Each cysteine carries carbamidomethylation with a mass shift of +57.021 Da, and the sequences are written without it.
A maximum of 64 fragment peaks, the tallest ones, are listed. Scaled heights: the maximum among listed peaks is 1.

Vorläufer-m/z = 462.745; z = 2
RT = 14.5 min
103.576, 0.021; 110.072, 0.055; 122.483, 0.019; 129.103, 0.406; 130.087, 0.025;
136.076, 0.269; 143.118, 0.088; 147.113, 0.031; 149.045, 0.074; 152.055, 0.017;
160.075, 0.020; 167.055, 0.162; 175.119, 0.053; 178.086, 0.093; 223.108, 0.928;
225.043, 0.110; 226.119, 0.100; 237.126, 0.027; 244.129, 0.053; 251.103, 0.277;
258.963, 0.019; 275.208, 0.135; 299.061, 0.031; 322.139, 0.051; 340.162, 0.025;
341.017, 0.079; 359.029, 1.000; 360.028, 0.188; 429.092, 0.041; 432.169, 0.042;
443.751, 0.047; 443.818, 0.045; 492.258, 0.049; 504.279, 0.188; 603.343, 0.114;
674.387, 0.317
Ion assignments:
147.113,y1 +K
275.208,y2 +K
504.279,y5 +GGD
603.343,y6 +V
674.387,y7 +A
251.103,b2 +SY
322.139,b3 +A
129.103,y1-18
130.087,y1-17
244.129,y5-17^2
223.108,a2
136.076,immonium Y
Possible sequences: {"SYAVGGDKK": "99%"}
PTMs: none; Elemental formula: C40H65N11O14; Matched intensity: 54%; Cleavages seen: 5 of 8; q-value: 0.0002

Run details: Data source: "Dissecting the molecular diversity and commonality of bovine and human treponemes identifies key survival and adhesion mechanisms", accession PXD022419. Recorded for this sample: material: cell pellet. Proteins were subjected to digestion with trypsin. Acquisition instrument: Q Exactive.